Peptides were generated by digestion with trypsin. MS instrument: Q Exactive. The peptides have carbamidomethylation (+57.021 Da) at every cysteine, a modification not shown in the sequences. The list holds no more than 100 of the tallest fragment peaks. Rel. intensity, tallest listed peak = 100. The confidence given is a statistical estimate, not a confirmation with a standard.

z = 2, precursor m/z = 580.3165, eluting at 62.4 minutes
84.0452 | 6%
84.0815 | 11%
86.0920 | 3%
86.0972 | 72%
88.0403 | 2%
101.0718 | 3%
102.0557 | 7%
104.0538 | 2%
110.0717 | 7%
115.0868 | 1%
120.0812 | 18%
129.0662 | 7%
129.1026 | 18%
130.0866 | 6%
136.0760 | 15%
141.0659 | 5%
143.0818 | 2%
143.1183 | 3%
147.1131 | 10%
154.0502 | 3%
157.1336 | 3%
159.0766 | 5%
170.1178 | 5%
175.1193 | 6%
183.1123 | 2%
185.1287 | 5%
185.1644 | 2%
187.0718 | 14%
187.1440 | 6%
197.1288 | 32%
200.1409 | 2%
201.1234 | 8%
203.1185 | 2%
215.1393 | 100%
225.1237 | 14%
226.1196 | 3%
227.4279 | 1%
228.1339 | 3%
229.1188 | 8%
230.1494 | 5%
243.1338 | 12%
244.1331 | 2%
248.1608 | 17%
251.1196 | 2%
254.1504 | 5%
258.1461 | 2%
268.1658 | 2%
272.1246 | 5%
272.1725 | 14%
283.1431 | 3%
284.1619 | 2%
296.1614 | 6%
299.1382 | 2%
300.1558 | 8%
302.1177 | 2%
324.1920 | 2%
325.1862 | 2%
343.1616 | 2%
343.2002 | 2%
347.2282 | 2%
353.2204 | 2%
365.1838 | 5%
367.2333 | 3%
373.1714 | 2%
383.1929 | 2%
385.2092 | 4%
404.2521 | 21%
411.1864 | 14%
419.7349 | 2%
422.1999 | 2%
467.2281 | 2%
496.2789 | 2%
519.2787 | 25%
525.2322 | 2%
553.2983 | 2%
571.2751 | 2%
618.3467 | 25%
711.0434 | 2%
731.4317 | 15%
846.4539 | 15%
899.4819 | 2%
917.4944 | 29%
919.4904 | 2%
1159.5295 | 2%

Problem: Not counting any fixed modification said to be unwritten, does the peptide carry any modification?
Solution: No.

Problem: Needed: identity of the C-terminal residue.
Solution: That is lysine (K).

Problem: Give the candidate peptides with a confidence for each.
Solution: EIADLVDGVTK
How sure: firm, 99%

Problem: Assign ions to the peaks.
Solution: immonium E-H2O (84.0452), immonium K-NH3 (84.0815), immonium L/I (86.0972), immonium D (88.0403), a1 (102.0557), y1-H2O (129.1026), y1-NH3 (130.0866), y1 (147.1131), int(IA-CO) (157.1336), int(AD-CO) (159.0766), int(VT-H2O) (183.1123), int(IA) (185.1287), int(AD) (187.0718), int(VT) (201.1234), a2 (215.1393), b2-H2O (225.1237), int(DL) (229.1188), y2-H2O (230.1494), b2 (243.1338), y2 (248.1608), int(GVT) (258.1461), int(VDG) (272.1246), b3-H2O (296.1614), int(IAD) (300.1558), y3 (347.2282), int(DGVT) (373.1714), int(LVDG) (385.2092), y4 (404.2521), b4-H2O (411.1864), y5 (519.2787), y6 (618.3467), y7 (731.4317), y8 (846.4539), y9-H2O (899.4819), y9 (917.4944)

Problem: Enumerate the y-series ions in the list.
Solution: y1, y2, y3, y4, y5, y6, y7, y8 and y9.

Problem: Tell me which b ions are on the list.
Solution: b2.